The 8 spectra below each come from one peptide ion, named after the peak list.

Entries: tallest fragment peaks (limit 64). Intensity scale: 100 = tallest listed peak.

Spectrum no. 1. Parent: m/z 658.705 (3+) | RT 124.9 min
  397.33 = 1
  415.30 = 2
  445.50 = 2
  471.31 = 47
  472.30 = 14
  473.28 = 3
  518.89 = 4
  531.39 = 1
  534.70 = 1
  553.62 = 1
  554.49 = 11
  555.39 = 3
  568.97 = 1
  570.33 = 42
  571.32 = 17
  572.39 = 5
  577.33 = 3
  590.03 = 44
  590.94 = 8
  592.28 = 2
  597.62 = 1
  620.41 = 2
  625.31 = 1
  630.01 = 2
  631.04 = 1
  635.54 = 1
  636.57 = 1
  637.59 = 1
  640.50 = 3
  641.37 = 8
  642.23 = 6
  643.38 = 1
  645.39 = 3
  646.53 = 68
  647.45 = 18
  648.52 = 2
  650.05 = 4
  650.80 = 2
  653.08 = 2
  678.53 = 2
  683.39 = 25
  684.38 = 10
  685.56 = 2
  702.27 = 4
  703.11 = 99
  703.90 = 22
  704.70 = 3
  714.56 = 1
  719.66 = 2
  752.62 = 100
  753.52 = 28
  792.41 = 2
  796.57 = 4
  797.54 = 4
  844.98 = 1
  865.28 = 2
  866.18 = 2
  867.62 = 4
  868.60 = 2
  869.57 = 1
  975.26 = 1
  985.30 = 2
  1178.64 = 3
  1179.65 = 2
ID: (tmt)-GYVQDPFAALLVPGAAR (90%)
Annotation:
  397.33 = 1 "unknown"
  415.30 = 2 "unknown"
  445.50 = 2 "unknown"
  471.31 = 47 "y5"
  472.30 = 14 "y5 13C"
  473.28 = 3 "unknown"
  518.89 = 4 "unknown"
  531.39 = 1 "unknown"
  534.70 = 1 "unknown"
  553.62 = 1 "unknown"
  554.49 = 11 "b8^2+"
  555.39 = 3 "unknown"
  568.97 = 1 "unknown"
  570.33 = 42 "y6"
  571.32 = 17 "y6 13C"
  572.39 = 5 "unknown"
  577.33 = 3 "unknown"
  590.03 = 44 "b9^2+"
  590.94 = 8 "unknown"
  592.28 = 2 "unknown"
  597.62 = 1 "unknown"
  620.41 = 2 "unknown"
  625.31 = 1 "unknown"
  630.01 = 2 "unknown"
  631.04 = 1 "unknown"
  635.54 = 1 "unknown"
  636.57 = 1 "unknown"
  637.59 = 1 "unknown"
  640.50 = 3 "y13-18^2+"
  641.37 = 8 "unknown"
  642.23 = 6 "unknown"
  643.38 = 1 "unknown"
  645.39 = 3 "unknown"
  646.53 = 68 "b10^2+"
  647.45 = 18 "unknown"
  648.52 = 2 "unknown"
  650.05 = 4 "unknown"
  650.80 = 2 "unknown"
  653.08 = 2 "unknown"
  678.53 = 2 "unknown"
  683.39 = 25 "y7"
  684.38 = 10 "y7 13C"
  685.56 = 2 "unknown"
  702.27 = 4 "unknown"
  703.11 = 99 "b11^2+"
  703.90 = 22 "unknown"
  704.70 = 3 "unknown"
  714.56 = 1 "unknown"
  719.66 = 2 "unknown"
  752.62 = 100 "b12^2+"
  753.52 = 28 "unknown"
  792.41 = 2 "b5"
  796.57 = 4 "y8"
  797.54 = 4 "unknown"
  844.98 = 1 "unknown"
  865.28 = 2 "unknown"
  866.18 = 2 "unknown"
  867.62 = 4 "y9"
  868.60 = 2 "y9 13C"
  869.57 = 1 "unknown"
  975.26 = 1 "unknown"
  985.30 = 2 "unknown"
  1178.64 = 3 "b9"
  1179.65 = 2 "b9 13C"

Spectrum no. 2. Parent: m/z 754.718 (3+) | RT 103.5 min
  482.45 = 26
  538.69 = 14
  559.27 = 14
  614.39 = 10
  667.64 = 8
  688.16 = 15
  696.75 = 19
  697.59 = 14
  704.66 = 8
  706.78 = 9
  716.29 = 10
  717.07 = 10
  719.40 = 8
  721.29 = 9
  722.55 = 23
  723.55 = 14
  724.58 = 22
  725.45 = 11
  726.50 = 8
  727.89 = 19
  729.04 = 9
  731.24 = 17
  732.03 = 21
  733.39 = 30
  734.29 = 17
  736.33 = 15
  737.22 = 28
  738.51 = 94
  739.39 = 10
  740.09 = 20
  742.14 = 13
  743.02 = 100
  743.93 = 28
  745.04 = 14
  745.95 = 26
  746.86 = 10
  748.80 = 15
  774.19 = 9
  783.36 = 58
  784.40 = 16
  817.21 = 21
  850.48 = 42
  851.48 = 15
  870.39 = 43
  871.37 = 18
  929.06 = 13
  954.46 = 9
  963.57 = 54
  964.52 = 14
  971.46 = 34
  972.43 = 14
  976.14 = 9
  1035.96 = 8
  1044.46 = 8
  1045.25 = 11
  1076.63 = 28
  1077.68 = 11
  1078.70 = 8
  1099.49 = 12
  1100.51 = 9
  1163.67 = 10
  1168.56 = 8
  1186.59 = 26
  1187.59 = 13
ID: (tmt)-ESLYQLLSQTSPENMHR (99%)
Annotation:
  482.45 = 26 "unknown"
  538.69 = 14 "unknown"
  559.27 = 14 "b3"
  614.39 = 10 "unknown"
  667.64 = 8 "unknown"
  688.16 = 15 "unknown"
  696.75 = 19 "unknown"
  697.59 = 14 "unknown"
  704.66 = 8 "unknown"
  706.78 = 9 "y12^2+"
  716.29 = 10 "unknown"
  717.07 = 10 "unknown"
  719.40 = 8 "unknown"
  721.29 = 9 "unknown"
  722.55 = 23 "unknown"
  723.55 = 14 "unknown"
  724.58 = 22 "unknown"
  725.45 = 11 "unknown"
  726.50 = 8 "unknown"
  727.89 = 19 "unknown"
  729.04 = 9 "unknown"
  731.24 = 17 "unknown"
  732.03 = 21 "unknown"
  733.39 = 30 "unknown"
  734.29 = 17 "unknown"
  736.33 = 15 "unknown"
  737.22 = 28 "unknown"
  738.51 = 94 "unknown"
  739.39 = 10 "unknown"
  740.09 = 20 "unknown"
  742.14 = 13 "unknown"
  743.02 = 100 "unknown"
  743.93 = 28 "unknown"
  745.04 = 14 "unknown"
  745.95 = 26 "unknown"
  746.86 = 10 "unknown"
  748.80 = 15 "precursor-18^3+"
  774.19 = 9 "unknown"
  783.36 = 58 "y6"
  784.40 = 16 "y6 13C"
  817.21 = 21 "unknown"
  850.48 = 42 "b5"
  851.48 = 15 "b5 13C"
  870.39 = 43 "y7"
  871.37 = 18 "y7 13C"
  929.06 = 13 "unknown"
  954.46 = 9 "unknown"
  963.57 = 54 "b6"
  964.52 = 14 "b6 13C"
  971.46 = 34 "y8"
  972.43 = 14 "y8 13C"
  976.14 = 9 "b15^2+"
  1035.96 = 8 "unknown"
  1044.46 = 8 "b16^2+"
  1045.25 = 11 "unknown"
  1076.63 = 28 "b7"
  1077.68 = 11 "b7 13C"
  1078.70 = 8 "unknown"
  1099.49 = 12 "y9"
  1100.51 = 9 "y9 13C"
  1163.67 = 10 "b8"
  1168.56 = 8 "y10-18"
  1186.59 = 26 "y10"
  1187.59 = 13 "y10 13C"

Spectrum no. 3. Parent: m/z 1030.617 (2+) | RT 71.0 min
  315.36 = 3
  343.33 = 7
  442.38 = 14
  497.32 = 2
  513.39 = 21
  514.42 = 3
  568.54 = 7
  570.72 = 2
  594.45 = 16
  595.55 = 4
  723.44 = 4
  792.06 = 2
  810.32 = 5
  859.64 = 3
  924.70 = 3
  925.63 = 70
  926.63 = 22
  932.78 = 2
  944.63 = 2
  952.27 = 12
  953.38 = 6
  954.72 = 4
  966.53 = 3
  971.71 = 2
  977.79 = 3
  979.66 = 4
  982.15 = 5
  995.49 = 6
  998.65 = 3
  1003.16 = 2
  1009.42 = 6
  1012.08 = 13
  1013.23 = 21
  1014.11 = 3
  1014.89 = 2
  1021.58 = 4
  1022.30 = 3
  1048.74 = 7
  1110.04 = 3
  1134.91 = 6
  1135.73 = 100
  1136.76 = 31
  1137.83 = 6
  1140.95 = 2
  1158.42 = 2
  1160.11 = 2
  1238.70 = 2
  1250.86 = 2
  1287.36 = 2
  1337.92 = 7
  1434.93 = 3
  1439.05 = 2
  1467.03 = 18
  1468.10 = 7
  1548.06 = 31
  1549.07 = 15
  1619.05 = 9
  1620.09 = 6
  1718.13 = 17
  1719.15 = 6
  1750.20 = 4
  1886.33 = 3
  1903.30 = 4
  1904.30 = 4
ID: (tmt)-IVAPISDSPK(tmt)PPPQR (99%)
Annotation:
  315.36 = 3 "a1"
  343.33 = 7 "b1"
  442.38 = 14 "b2"
  497.32 = 2 "y4"
  513.39 = 21 "b3"
  514.42 = 3 "b3 13C"
  568.54 = 7 "y8^2+"
  570.72 = 2 "unknown"
  594.45 = 16 "y5"
  595.55 = 4 "y5 13C"
  723.44 = 4 "unknown"
  792.06 = 2 "unknown"
  810.32 = 5 "unknown"
  859.64 = 3 "y14^2+"
  924.70 = 3 "unknown"
  925.63 = 70 "b7"
  926.63 = 22 "b7 13C"
  932.78 = 2 "unknown"
  944.63 = 2 "unknown"
  952.27 = 12 "unknown"
  953.38 = 6 "unknown"
  954.72 = 4 "unknown"
  966.53 = 3 "unknown"
  971.71 = 2 "unknown"
  977.79 = 3 "unknown"
  979.66 = 4 "unknown"
  982.15 = 5 "unknown"
  995.49 = 6 "unknown"
  998.65 = 3 "unknown"
  1003.16 = 2 "unknown"
  1009.42 = 6 "unknown"
  1012.08 = 13 "unknown"
  1013.23 = 21 "unknown"
  1014.11 = 3 "unknown"
  1014.89 = 2 "unknown"
  1021.58 = 4 "unknown"
  1022.30 = 3 "unknown"
  1048.74 = 7 "y7"
  1110.04 = 3 "unknown"
  1134.91 = 6 "unknown"
  1135.73 = 100 "y8"
  1136.76 = 31 "y8 13C"
  1137.83 = 6 "unknown"
  1140.95 = 2 "unknown"
  1158.42 = 2 "unknown"
  1160.11 = 2 "unknown"
  1238.70 = 2 "unknown"
  1250.86 = 2 "y9"
  1287.36 = 2 "unknown"
  1337.92 = 7 "y10"
  1434.93 = 3 "unknown"
  1439.05 = 2 "a10"
  1467.03 = 18 "b10"
  1468.10 = 7 "b10 13C"
  1548.06 = 31 "y12"
  1549.07 = 15 "y12 13C"
  1619.05 = 9 "y13"
  1620.09 = 6 "y13 13C"
  1718.13 = 17 "y14"
  1719.15 = 6 "y14 13C"
  1750.20 = 4 "unknown"
  1886.33 = 3 "b14"
  1903.30 = 4 "unknown"
  1904.30 = 4 "unknown"

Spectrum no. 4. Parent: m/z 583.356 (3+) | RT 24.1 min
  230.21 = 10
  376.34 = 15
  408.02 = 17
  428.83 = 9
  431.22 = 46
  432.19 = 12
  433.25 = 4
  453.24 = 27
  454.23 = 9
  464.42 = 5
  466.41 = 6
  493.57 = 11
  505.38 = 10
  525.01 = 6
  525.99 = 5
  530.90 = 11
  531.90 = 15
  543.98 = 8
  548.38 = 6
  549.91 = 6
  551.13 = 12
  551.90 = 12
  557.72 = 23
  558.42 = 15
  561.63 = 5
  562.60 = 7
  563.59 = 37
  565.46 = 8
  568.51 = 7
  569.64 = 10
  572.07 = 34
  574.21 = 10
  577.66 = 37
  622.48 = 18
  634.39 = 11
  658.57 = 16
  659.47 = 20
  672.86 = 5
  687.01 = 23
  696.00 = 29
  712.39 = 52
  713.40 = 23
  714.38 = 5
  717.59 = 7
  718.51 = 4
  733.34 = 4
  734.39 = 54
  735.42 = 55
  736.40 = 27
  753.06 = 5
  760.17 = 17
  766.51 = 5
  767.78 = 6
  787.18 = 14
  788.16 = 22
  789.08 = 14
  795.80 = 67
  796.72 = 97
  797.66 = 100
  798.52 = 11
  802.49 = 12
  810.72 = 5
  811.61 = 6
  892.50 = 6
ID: (tmt)-K(tmt)LREEEEK(tmt) (90%)
Annotation:
  230.21 = 10 "unknown"
  376.34 = 15 "y1"
  408.02 = 17 "unknown"
  428.83 = 9 "b3^2+"
  431.22 = 46 "unknown"
  432.19 = 12 "unknown"
  433.25 = 4 "unknown"
  453.24 = 27 "unknown"
  454.23 = 9 "unknown"
  464.42 = 5 "unknown"
  466.41 = 6 "unknown"
  493.57 = 11 "b4^2+"
  505.38 = 10 "y2"
  525.01 = 6 "y6^2+"
  525.99 = 5 "unknown"
  530.90 = 11 "unknown"
  531.90 = 15 "unknown"
  543.98 = 8 "unknown"
  548.38 = 6 "unknown"
  549.91 = 6 "unknown"
  551.13 = 12 "unknown"
  551.90 = 12 "unknown"
  557.72 = 23 "b5^2+"
  558.42 = 15 "unknown"
  561.63 = 5 "unknown"
  562.60 = 7 "unknown"
  563.59 = 37 "unknown"
  565.46 = 8 "unknown"
  568.51 = 7 "unknown"
  569.64 = 10 "unknown"
  572.07 = 34 "unknown"
  574.21 = 10 "unknown"
  577.66 = 37 "precursor-18^3+"
  622.48 = 18 "b6^2+"
  634.39 = 11 "y3"
  658.57 = 16 "unknown"
  659.47 = 20 "unknown"
  672.86 = 5 "unknown"
  687.01 = 23 "b7^2+"
  696.00 = 29 "unknown"
  712.39 = 52 "unknown"
  713.40 = 23 "unknown"
  714.38 = 5 "unknown"
  717.59 = 7 "unknown"
  718.51 = 4 "unknown"
  733.34 = 4 "unknown"
  734.39 = 54 "unknown"
  735.42 = 55 "unknown"
  736.40 = 27 "unknown"
  753.06 = 5 "unknown"
  760.17 = 17 "unknown"
  766.51 = 5 "unknown"
  767.78 = 6 "unknown"
  787.18 = 14 "unknown"
  788.16 = 22 "unknown"
  789.08 = 14 "unknown"
  795.80 = 67 "unknown"
  796.72 = 97 "unknown"
  797.66 = 100 "unknown"
  798.52 = 11 "unknown"
  802.49 = 12 "unknown"
  810.72 = 5 "unknown"
  811.61 = 6 "unknown"
  892.50 = 6 "y5"

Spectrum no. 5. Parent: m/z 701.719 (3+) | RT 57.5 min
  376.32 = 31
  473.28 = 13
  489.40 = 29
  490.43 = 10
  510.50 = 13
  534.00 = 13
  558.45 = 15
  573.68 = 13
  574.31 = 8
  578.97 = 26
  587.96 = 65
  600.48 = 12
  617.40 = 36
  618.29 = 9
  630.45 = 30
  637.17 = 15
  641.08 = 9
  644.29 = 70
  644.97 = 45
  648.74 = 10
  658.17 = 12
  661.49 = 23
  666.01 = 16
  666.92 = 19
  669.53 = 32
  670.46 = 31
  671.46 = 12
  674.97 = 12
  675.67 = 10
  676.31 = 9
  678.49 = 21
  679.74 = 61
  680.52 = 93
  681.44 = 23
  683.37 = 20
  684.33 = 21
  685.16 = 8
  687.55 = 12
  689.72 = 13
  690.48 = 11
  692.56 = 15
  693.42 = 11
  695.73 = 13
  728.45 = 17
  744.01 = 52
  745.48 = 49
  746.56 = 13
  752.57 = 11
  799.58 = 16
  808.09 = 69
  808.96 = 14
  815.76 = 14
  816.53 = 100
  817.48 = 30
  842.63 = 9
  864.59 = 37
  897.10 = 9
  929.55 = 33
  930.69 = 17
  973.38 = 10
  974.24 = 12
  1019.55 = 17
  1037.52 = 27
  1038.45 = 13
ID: (tmt)-QDTSSSTTHLAQQLK(tmt) (99%)
Annotation:
  376.32 = 31 "y1"
  473.28 = 13 "b2"
  489.40 = 29 "y2"
  490.43 = 10 "y2 13C"
  510.50 = 13 "unknown"
  534.00 = 13 "y7^2+"
  558.45 = 15 "unknown"
  573.68 = 13 "unknown"
  574.31 = 8 "b3"
  578.97 = 26 "b9-18^2+"
  587.96 = 65 "b9^2+"
  600.48 = 12 "unknown"
  617.40 = 36 "y3"
  618.29 = 9 "y3 13C"
  630.45 = 30 "unknown"
  637.17 = 15 "unknown"
  641.08 = 9 "unknown"
  644.29 = 70 "b10^2+ or b4-17"
  644.97 = 45 "unknown"
  648.74 = 10 "unknown"
  658.17 = 12 "unknown"
  661.49 = 23 "unknown"
  666.01 = 16 "unknown"
  666.92 = 19 "unknown"
  669.53 = 32 "unknown"
  670.46 = 31 "unknown"
  671.46 = 12 "unknown"
  674.97 = 12 "unknown"
  675.67 = 10 "unknown"
  676.31 = 9 "unknown"
  678.49 = 21 "y10^2+"
  679.74 = 61 "b11^2+"
  680.52 = 93 "unknown"
  681.44 = 23 "unknown"
  683.37 = 20 "unknown"
  684.33 = 21 "unknown"
  685.16 = 8 "unknown"
  687.55 = 12 "unknown"
  689.72 = 13 "unknown"
  690.48 = 11 "unknown"
  692.56 = 15 "unknown"
  693.42 = 11 "unknown"
  695.73 = 13 "unknown"
  728.45 = 17 "y4-17"
  744.01 = 52 "b12^2+"
  745.48 = 49 "y4"
  746.56 = 13 "y4 13C"
  752.57 = 11 "unknown"
  799.58 = 16 "unknown"
  808.09 = 69 "b13^2+"
  808.96 = 14 "unknown"
  815.76 = 14 "unknown"
  816.53 = 100 "y5"
  817.48 = 30 "y5 13C"
  842.63 = 9 "unknown"
  864.59 = 37 "b14^2+"
  897.10 = 9 "unknown"
  929.55 = 33 "y6"
  930.69 = 17 "y6 13C"
  973.38 = 10 "unknown"
  974.24 = 12 "unknown"
  1019.55 = 17 "unknown"
  1037.52 = 27 "b8"
  1038.45 = 13 "b8 13C"

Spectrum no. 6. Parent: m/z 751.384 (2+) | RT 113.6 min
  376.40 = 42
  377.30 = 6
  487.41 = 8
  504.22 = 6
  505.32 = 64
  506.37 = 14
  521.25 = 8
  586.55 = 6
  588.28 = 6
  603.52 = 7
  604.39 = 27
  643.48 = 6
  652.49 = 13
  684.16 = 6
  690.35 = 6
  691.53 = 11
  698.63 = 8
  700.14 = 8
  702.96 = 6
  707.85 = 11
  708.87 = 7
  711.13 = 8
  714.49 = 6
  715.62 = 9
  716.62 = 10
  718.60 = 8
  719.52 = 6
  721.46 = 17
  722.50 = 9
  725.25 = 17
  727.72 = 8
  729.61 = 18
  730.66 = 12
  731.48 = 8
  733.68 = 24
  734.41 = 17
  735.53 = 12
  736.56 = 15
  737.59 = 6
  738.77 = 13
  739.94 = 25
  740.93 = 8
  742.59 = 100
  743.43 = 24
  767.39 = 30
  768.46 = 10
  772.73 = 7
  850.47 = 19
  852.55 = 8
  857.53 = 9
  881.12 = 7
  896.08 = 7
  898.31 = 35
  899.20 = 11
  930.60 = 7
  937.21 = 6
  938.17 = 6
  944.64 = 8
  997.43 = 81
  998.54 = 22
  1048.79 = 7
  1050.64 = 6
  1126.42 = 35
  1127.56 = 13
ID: (tmt)-EQYAEM(ox)EK(tmt) (95%)
Annotation:
  376.40 = 42 "y1"
  377.30 = 6 "y1 13C"
  487.41 = 8 "b2"
  504.22 = 6 "unknown"
  505.32 = 64 "y2"
  506.37 = 14 "y2 13C"
  521.25 = 8 "unknown"
  586.55 = 6 "unknown"
  588.28 = 6 "unknown"
  603.52 = 7 "unknown"
  604.39 = 27 "unknown"
  643.48 = 6 "unknown"
  652.49 = 13 "y3"
  684.16 = 6 "unknown"
  690.35 = 6 "unknown"
  691.53 = 11 "unknown"
  698.63 = 8 "unknown"
  700.14 = 8 "unknown"
  702.96 = 6 "unknown"
  707.85 = 11 "unknown"
  708.87 = 7 "unknown"
  711.13 = 8 "unknown"
  714.49 = 6 "unknown"
  715.62 = 9 "unknown"
  716.62 = 10 "unknown"
  718.60 = 8 "unknown"
  719.52 = 6 "unknown"
  721.46 = 17 "b4"
  722.50 = 9 "b4 13C"
  725.25 = 17 "unknown"
  727.72 = 8 "unknown"
  729.61 = 18 "unknown"
  730.66 = 12 "unknown"
  731.48 = 8 "unknown"
  733.68 = 24 "unknown"
  734.41 = 17 "unknown"
  735.53 = 12 "unknown"
  736.56 = 15 "unknown"
  737.59 = 6 "unknown"
  738.77 = 13 "unknown"
  739.94 = 25 "unknown"
  740.93 = 8 "unknown"
  742.59 = 100 "precursor-18^2+"
  743.43 = 24 "unknown"
  767.39 = 30 "unknown"
  768.46 = 10 "unknown"
  772.73 = 7 "unknown"
  850.47 = 19 "b5"
  852.55 = 8 "y5"
  857.53 = 9 "unknown"
  881.12 = 7 "unknown"
  896.08 = 7 "unknown"
  898.31 = 35 "unknown"
  899.20 = 11 "unknown"
  930.60 = 7 "unknown"
  937.21 = 6 "unknown"
  938.17 = 6 "unknown"
  944.64 = 8 "unknown"
  997.43 = 81 "b6"
  998.54 = 22 "b6 13C"
  1048.79 = 7 "unknown"
  1050.64 = 6 "unknown"
  1126.42 = 35 "b7"
  1127.56 = 13 "b7 13C"

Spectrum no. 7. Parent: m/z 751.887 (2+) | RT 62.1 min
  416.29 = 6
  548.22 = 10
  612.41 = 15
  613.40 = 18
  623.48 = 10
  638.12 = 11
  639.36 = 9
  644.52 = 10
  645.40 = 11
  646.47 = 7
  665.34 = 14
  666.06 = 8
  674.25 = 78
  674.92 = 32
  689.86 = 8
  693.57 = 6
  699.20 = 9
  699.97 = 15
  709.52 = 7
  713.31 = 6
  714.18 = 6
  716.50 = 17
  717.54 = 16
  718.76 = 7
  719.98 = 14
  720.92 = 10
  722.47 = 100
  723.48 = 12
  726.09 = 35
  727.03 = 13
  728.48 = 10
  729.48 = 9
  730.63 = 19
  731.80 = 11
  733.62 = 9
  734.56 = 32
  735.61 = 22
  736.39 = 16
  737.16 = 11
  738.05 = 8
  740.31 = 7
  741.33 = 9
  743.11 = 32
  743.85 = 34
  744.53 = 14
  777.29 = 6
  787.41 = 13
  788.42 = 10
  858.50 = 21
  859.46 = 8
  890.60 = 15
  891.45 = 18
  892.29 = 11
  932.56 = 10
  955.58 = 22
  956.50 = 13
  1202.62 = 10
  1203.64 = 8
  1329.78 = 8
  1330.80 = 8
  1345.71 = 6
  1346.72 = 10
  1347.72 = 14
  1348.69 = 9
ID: (tmt)-ASC(cam)PAAAPLMER (90%)
Annotation:
  416.29 = 6 "unknown"
  548.22 = 10 "y4 or b3"
  612.41 = 15 "unknown"
  613.40 = 18 "unknown"
  623.48 = 10 "unknown"
  638.12 = 11 "unknown"
  639.36 = 9 "unknown"
  644.52 = 10 "unknown"
  645.40 = 11 "y5 or b4"
  646.47 = 7 "unknown"
  665.34 = 14 "unknown"
  666.06 = 8 "unknown"
  674.25 = 78 "unknown"
  674.92 = 32 "unknown"
  689.86 = 8 "unknown"
  693.57 = 6 "unknown"
  699.20 = 9 "unknown"
  699.97 = 15 "unknown"
  709.52 = 7 "unknown"
  713.31 = 6 "unknown"
  714.18 = 6 "unknown"
  716.50 = 17 "b5 or y6"
  717.54 = 16 "unknown"
  718.76 = 7 "unknown"
  719.98 = 14 "unknown"
  720.92 = 10 "unknown"
  722.47 = 100 "unknown"
  723.48 = 12 "unknown"
  726.09 = 35 "unknown"
  727.03 = 13 "unknown"
  728.48 = 10 "unknown"
  729.48 = 9 "unknown"
  730.63 = 19 "unknown"
  731.80 = 11 "unknown"
  733.62 = 9 "unknown"
  734.56 = 32 "unknown"
  735.61 = 22 "unknown"
  736.39 = 16 "unknown"
  737.16 = 11 "unknown"
  738.05 = 8 "unknown"
  740.31 = 7 "unknown"
  741.33 = 9 "unknown"
  743.11 = 32 "precursor-18^2+"
  743.85 = 34 "precursor-17^2+"
  744.53 = 14 "unknown"
  777.29 = 6 "unknown"
  787.41 = 13 "b6 or y7"
  788.42 = 10 "unknown"
  858.50 = 21 "y8 or b7"
  859.46 = 8 "unknown"
  890.60 = 15 "unknown"
  891.45 = 18 "unknown"
  892.29 = 11 "unknown"
  932.56 = 10 "unknown"
  955.58 = 22 "y9 or b8"
  956.50 = 13 "unknown"
  1202.62 = 10 "y11"
  1203.64 = 8 "y11 13C"
  1329.78 = 8 "unknown"
  1330.80 = 8 "unknown"
  1345.71 = 6 "unknown"
  1346.72 = 10 "unknown"
  1347.72 = 14 "unknown"
  1348.69 = 9 "unknown"

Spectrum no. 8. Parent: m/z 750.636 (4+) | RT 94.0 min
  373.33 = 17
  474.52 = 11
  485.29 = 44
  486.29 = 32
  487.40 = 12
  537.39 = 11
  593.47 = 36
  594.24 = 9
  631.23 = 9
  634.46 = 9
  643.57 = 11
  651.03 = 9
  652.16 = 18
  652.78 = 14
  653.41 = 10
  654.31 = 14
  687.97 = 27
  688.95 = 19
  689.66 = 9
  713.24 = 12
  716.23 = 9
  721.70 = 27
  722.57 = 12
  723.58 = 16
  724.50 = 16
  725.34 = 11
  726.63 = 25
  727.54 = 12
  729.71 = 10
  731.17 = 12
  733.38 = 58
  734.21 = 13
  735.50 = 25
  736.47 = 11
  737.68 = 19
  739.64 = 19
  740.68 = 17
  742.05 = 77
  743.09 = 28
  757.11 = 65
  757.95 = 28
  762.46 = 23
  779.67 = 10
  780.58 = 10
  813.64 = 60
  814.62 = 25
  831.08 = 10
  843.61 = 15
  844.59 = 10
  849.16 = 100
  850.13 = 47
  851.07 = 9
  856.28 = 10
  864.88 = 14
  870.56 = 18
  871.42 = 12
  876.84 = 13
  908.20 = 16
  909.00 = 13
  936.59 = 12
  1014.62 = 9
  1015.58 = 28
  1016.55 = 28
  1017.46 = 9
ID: (tmt)-ISEEQQQLQQALAPAQASSNSSTPTR (90%)
Annotation:
  373.33 = 17 "y3"
  474.52 = 11 "unknown"
  485.29 = 44 "unknown"
  486.29 = 32 "unknown"
  487.40 = 12 "unknown"
  537.39 = 11 "unknown"
  593.47 = 36 "b8^2+"
  594.24 = 9 "unknown"
  631.23 = 9 "unknown"
  634.46 = 9 "unknown"
  643.57 = 11 "unknown"
  651.03 = 9 "unknown"
  652.16 = 18 "y13^2+"
  652.78 = 14 "unknown"
  653.41 = 10 "unknown"
  654.31 = 14 "unknown"
  687.97 = 27 "y14^2+"
  688.95 = 19 "unknown"
  689.66 = 9 "unknown"
  713.24 = 12 "unknown"
  716.23 = 9 "unknown"
  721.70 = 27 "unknown"
  722.57 = 12 "unknown"
  723.58 = 16 "unknown"
  724.50 = 16 "unknown"
  725.34 = 11 "unknown"
  726.63 = 25 "unknown"
  727.54 = 12 "unknown"
  729.71 = 10 "unknown"
  731.17 = 12 "unknown"
  733.38 = 58 "unknown"
  734.21 = 13 "unknown"
  735.50 = 25 "unknown"
  736.47 = 11 "unknown"
  737.68 = 19 "unknown"
  739.64 = 19 "unknown"
  740.68 = 17 "unknown"
  742.05 = 77 "unknown"
  743.09 = 28 "unknown"
  757.11 = 65 "unknown"
  757.95 = 28 "unknown"
  762.46 = 23 "y7"
  779.67 = 10 "unknown"
  780.58 = 10 "unknown"
  813.64 = 60 "unknown"
  814.62 = 25 "unknown"
  831.08 = 10 "unknown"
  843.61 = 15 "unknown"
  844.59 = 10 "unknown"
  849.16 = 100 "b13^2+ or y8"
  850.13 = 47 "unknown"
  851.07 = 9 "unknown"
  856.28 = 10 "unknown"
  864.88 = 14 "unknown"
  870.56 = 18 "unknown"
  871.42 = 12 "unknown"
  876.84 = 13 "unknown"
  908.20 = 16 "y18^2+"
  909.00 = 13 "unknown"
  936.59 = 12 "unknown"
  1014.62 = 9 "unknown"
  1015.58 = 28 "unknown"
  1016.55 = 28 "unknown"
  1017.46 = 9 "unknown"

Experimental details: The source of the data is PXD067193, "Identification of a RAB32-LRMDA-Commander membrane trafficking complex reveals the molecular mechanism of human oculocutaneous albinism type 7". Species: Homo sapiens. The study identifies LRMDA as a Commander (Retriever) binding protein that links Commander to RAB32, and tests its role in melanosome biogenesis and oculocutaneous albinism type 7. GFP-trap interactomes of GFP-LRMDA (wild type and point mutants) versus GFP in RPE1-hTERT cells, and of GFP-VPS26C in MNT1 melanocytes, were quantified with TMT multiplexed proteomics. Recorded for this sample: material: GFP-trap pulldown from cultured cells; treatment: GFP-trap pull-down; method: TMT 10plex, high-pH fractionated, SPS-MS3, Proteome Discoverer result file. The digesting enzyme was trypsin. The fragments were produced by CID. Expect fragment mass errors of up to 0.5 m/z.